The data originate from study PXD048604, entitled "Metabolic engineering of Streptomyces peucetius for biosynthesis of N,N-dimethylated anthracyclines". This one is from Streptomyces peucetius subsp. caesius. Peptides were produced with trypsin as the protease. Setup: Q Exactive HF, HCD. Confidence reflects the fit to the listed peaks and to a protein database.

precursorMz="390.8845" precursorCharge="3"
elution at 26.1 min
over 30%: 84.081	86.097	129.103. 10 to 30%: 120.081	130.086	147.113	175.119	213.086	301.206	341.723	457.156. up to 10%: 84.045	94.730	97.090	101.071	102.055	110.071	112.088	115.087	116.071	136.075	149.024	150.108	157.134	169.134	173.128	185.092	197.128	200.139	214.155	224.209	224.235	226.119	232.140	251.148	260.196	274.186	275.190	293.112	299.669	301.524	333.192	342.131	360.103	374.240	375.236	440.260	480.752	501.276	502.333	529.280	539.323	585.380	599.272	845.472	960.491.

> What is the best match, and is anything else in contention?
IPDEDVKNLK, probability 0.99

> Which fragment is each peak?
[(147.113, "y1"), (260.196, "y2"), (374.240, "y3"), (502.333, "y4"), (301.206, "y5++"), (845.472, "y7"), (960.491, "y8"), (480.752, "y8++"), (529.280, "y9++"), (129.103, "y1-H2O"), (130.086, "y1-NH3"), (342.131, "int(PDE)"), (360.103, "int(DED)"), (457.156, "int(PDED)"), (84.045, "imm. E-H2O"), (84.081, "imm. K-NH3"), (86.097, "imm. L/I"), (102.055, "imm. E")]

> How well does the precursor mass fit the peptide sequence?
theoretical_mz=390.8837; error=+2.1 ppm.

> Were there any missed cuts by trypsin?
1 (after K7).

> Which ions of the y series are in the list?
y1, y2, y3, y4, y5, y7, y8 and y9.